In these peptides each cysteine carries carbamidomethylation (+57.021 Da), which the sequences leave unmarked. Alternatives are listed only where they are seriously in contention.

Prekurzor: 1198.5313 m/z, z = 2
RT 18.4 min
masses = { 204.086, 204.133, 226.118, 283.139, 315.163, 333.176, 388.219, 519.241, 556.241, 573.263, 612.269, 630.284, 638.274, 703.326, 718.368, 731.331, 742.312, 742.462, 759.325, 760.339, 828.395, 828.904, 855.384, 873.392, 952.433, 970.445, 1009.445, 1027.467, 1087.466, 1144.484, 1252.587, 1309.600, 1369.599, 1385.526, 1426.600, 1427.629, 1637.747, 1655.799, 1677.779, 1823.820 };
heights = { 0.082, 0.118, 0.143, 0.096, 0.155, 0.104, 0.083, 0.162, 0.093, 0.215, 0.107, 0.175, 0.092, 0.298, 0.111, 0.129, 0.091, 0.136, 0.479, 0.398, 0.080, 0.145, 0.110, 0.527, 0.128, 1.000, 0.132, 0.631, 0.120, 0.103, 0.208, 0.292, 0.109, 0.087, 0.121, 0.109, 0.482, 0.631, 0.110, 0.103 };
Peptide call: GESGNKGEP[Oxidation]GSAGPQGPP[Oxidation]GPSGEEGK (confidence 0.70)
Neutral mass: 2395.048 Da
Ions assigned: y2 (204.133); internal PQ (226.118); internal GPQ (283.139); y3-H2O (315.163); y3 (333.176); y5 (519.241); b6-NH3 (556.241); b6 (573.263); b7-H2O (612.269); b7 (630.284); y7 (703.326); a8 (731.331); b8 (759.325); y8 (760.339); y9-H2O (855.384); y9 (873.392); y10-H2O (952.433); y10 (970.445); y11-H2O (1009.445); y11 (1027.467); b12 (1087.466); b13 (1144.484); y13 (1252.587); y14 (1309.600); b15 (1369.599); b16 (1426.600); y18 (1637.747); y20 (1823.820)

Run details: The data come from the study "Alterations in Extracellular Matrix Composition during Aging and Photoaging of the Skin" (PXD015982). Taxonomy: Homo sapiens. The sample: material: skin, inner arm (sun-protected). Protein digestion was performed with trypsin. The mass spectrometer was LTQ Orbitrap Velos.